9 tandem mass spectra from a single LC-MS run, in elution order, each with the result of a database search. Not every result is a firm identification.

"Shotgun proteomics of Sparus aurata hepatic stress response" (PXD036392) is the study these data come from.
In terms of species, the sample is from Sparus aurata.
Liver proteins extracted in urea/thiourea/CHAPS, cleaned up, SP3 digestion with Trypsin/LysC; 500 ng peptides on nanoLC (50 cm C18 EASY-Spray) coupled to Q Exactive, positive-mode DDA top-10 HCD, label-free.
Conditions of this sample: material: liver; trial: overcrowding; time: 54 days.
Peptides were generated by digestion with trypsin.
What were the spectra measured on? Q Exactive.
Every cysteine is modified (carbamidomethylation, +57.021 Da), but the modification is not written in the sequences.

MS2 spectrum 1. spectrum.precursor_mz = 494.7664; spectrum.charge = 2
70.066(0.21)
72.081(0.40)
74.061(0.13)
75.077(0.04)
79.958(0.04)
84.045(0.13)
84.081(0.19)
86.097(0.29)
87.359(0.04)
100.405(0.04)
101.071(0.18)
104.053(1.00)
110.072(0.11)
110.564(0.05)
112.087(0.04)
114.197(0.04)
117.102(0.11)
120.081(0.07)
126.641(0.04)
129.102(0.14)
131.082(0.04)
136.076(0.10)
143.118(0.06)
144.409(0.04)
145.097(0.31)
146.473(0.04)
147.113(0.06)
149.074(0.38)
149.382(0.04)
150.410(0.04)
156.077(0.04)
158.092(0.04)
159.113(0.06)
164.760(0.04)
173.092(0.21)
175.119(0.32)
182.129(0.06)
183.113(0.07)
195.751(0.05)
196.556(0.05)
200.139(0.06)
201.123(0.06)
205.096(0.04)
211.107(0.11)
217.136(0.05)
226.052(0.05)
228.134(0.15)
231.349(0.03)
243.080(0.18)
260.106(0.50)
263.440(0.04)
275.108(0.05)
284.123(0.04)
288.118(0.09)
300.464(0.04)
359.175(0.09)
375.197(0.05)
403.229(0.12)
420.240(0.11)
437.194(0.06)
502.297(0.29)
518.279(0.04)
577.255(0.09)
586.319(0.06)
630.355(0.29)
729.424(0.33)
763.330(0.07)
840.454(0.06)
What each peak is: 175.119 y1, 403.229 y3, 502.297 y4, 630.355 y5, 729.424 y6, 260.106 b2, 359.175 b3, 158.092 y1-17, 840.454 y7-17, 420.240 y7-18^2, 243.080 b2-17, 200.139 int. QV-28, 228.134 int. QV, 72.081 imm V, 84.045 imm E-18, 101.071 imm Q, 104.053 imm M, 112.087 imm R-17
Putative IDs:
- MQVQVVER, probability 0.99

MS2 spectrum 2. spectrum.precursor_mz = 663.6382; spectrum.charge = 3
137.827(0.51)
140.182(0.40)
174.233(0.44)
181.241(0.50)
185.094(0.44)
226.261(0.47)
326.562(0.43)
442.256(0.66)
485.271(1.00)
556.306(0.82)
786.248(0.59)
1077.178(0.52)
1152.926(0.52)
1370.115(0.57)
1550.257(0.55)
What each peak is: 485.271 y5, 556.306 y6
Putative IDs:
- EQHGIVDYM[+15.9949]SEQAGPPSK, probability 0.60

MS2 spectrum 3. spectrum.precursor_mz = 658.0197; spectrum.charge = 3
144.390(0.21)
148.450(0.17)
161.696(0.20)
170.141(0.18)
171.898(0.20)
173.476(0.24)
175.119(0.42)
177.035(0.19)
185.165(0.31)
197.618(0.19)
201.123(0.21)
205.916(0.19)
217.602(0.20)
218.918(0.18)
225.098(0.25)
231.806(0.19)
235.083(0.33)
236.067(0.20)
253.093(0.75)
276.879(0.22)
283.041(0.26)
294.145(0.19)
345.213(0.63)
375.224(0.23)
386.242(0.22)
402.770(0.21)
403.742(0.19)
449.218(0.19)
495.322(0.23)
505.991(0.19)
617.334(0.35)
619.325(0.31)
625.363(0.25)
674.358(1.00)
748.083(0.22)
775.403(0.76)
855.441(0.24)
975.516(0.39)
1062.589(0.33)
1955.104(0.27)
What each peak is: 175.119 y1, 617.334 y6, 674.358 y7, 775.403 y8, 975.516 y10, 625.363 b6, 185.165 a2
Putative IDs:
- LVANQVASDVSLTGGSAVQR, probability 0.90

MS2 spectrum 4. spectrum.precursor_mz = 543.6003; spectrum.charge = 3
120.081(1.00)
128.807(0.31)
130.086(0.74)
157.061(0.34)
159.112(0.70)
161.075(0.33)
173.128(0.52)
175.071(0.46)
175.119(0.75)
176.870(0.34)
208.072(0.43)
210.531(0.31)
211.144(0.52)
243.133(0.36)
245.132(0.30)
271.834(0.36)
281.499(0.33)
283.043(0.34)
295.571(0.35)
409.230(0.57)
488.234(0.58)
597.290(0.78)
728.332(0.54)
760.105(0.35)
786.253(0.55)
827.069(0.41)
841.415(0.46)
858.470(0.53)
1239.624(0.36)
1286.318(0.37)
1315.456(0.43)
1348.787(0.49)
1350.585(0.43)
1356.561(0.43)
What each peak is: 175.119 y1, 409.230 y3, 597.290 y5, 728.332 y6, 841.415 y7, 175.071 b2, 157.061 b2-18
Putative IDs:
- SSAAGIDSVIMGMPHR, probability 0.90

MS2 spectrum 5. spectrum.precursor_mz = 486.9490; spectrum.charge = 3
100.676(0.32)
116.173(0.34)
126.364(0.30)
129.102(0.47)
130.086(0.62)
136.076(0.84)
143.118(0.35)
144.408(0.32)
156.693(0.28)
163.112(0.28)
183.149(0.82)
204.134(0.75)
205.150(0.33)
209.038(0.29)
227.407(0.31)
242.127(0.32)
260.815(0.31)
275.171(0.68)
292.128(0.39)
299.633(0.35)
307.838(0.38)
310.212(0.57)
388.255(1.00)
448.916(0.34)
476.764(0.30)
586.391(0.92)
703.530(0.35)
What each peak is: 204.134 y2, 275.171 y3, 388.255 y4, 586.391 y6, 292.128 b2, 129.102 y1-18, 130.086 y1-17, 310.212 int. VPL, 136.076 imm Y
Putative IDs:
- YQQSGVPLVVLAGK, probability 0.90

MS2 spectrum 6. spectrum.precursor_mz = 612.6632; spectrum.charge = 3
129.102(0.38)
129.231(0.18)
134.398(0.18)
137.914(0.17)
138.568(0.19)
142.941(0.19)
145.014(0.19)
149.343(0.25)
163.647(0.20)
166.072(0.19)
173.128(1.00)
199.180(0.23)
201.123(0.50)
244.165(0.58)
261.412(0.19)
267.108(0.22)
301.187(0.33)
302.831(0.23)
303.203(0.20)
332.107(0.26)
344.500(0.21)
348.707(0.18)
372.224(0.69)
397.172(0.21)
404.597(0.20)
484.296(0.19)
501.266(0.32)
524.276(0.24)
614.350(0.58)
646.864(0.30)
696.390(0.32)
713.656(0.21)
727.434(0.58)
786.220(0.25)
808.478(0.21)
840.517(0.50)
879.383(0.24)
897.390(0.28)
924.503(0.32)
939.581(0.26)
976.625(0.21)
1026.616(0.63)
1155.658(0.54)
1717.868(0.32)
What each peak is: 244.165 y2, 301.187 y3, 372.224 y4, 501.266 y5, 614.350 y6, 727.434 y7, 840.517 y8, 939.581 y9, 1026.616 y10, 1155.658 y11, 646.864 y12^2, 696.390 y13^2, 201.123 b2, 897.390 b8, 129.102 y1-18, 879.383 b8-18, 173.128 a2, 267.108 int. HE, 332.107 int. SED
Putative IDs:
- LSEDVHESVLLLEAGPK, probability 0.99

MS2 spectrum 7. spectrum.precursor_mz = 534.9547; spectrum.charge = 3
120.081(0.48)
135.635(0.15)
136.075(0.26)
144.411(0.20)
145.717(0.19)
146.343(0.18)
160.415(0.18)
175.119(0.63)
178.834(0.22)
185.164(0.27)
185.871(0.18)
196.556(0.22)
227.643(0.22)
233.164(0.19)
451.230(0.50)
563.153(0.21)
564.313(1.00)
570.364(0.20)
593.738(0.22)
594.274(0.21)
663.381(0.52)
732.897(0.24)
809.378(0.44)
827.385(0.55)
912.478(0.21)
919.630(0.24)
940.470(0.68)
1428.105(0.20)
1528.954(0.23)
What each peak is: 175.119 y1, 451.230 y3, 564.313 y4, 663.381 y5, 827.385 b7, 940.470 b8, 809.378 b7-18, 912.478 a8, 120.081 imm F
Putative IDs:
- DRPIEESLVLFER, probability 0.90

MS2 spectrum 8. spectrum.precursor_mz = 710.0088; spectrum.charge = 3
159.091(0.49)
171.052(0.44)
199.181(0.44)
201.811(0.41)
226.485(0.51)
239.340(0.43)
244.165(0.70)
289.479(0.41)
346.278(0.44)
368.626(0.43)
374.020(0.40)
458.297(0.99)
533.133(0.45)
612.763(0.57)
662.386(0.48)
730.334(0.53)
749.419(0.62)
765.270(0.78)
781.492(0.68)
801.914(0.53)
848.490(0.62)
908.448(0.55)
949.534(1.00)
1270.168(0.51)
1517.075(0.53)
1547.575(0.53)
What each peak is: 458.297 y4, 662.386 y6, 749.419 y7, 848.490 y8, 949.534 y9, 765.270 b7
Putative IDs:
- M[+15.9949]DSTANEVESVTVSGFPTLK, probability 0.90

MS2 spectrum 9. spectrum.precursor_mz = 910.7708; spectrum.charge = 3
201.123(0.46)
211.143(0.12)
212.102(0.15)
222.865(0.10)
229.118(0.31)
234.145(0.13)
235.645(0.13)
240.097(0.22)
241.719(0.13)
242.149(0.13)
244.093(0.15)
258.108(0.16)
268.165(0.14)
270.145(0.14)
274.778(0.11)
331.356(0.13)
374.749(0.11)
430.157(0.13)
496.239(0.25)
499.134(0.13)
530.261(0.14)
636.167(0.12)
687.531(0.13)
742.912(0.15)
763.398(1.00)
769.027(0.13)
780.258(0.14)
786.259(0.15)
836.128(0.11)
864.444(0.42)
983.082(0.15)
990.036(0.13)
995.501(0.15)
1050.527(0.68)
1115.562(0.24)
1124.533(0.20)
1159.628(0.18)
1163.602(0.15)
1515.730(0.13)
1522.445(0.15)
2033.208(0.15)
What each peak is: 234.145 y2, 496.239 y4, 763.398 y7, 864.444 y8, 1050.527 y9, 1163.602 y10, 229.118 b2, 201.123 a2, 240.097 int. EQ-18, 258.108 int. EQ, 268.165 int. PAV, 270.145 int. TPA, 530.261 int. PAVDF
Putative IDs:
- DLEQTSSSLYSQNNIWTPAVDFSK, probability 0.90